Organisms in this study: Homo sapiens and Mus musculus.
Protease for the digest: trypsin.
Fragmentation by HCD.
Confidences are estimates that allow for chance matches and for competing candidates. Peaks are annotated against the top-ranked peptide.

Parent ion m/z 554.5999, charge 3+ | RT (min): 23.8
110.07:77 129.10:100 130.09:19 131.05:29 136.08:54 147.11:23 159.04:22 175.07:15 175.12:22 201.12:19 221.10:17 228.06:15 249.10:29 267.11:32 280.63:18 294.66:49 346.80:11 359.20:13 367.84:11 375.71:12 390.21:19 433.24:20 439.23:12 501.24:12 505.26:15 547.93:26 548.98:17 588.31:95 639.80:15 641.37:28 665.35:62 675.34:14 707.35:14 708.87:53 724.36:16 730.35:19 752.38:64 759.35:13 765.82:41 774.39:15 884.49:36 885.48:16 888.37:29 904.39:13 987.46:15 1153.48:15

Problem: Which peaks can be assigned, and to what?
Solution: 175.12 is y1, 390.21 is y3, 588.31 is y5, 294.66 is y5^2+, 675.34 is y6, 665.35 is y12^2+, 708.87 is y13^2+, 752.38 is y14^2+, 159.04 is b1, 888.37 is b8, 987.46 is b9, 228.06 is b2-H2O, 131.05 is a1

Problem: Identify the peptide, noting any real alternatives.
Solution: [+43.0058]-DSSGQRVDVSPTSQR
How sure: 85%
Close rivals: something unlisted [15%]